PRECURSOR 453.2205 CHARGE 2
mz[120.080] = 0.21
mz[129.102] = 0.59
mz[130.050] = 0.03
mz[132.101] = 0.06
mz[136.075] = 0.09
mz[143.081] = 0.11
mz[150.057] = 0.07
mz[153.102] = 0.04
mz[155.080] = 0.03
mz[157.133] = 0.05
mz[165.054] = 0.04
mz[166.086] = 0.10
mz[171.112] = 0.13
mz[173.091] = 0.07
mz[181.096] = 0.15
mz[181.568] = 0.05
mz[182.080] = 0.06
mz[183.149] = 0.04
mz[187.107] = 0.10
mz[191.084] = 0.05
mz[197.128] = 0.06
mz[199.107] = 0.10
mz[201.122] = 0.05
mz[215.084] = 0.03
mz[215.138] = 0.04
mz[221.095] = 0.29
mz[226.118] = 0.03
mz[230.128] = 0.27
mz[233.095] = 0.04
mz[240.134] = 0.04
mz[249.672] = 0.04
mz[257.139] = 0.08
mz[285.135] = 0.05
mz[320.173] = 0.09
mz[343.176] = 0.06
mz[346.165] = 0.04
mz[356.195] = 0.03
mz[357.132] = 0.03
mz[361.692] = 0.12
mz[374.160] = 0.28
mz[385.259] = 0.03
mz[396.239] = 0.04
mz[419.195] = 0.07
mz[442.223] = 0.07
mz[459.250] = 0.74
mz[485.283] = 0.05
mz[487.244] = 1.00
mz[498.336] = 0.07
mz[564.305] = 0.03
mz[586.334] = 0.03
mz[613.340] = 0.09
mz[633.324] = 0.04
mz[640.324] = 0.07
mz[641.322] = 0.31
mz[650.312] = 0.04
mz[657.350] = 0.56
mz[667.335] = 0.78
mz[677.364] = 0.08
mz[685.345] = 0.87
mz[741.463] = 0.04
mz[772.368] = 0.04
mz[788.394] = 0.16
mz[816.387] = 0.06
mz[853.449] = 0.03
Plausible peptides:
1. RGC[+57.0215]IPTMA, probability 95%
Formula: C36H64N12O11S2
Precursor error: +0.6 ppm
Explained intensity: 54%
Cleavages seen: 4 of 7
Protein match: Mitochondrial 2-oxoglutarate/malate carrier protein (SLC25A11, Q02978)
Protein's organism: Homo sapiens
Observed mass: 904.426 Da
Termini: one end was not made by the enzyme
Peak identities: 221.095 (y2), 419.195 (y4), 374.160 (b3), 487.244 (b4), 685.345 (b6), 343.176 (b6^2), 816.387 (b7), 357.132 (b3-17), 667.335 (b6-18), 346.165 (a3), 459.250 (a4), 657.350 (a6), 788.394 (a7)

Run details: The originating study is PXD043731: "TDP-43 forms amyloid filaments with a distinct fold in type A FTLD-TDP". The biological source of the sample is Homo sapiens. Proteolysis: chymotrypsin. Run on Orbitrap Eclipse, fragmented with HCD.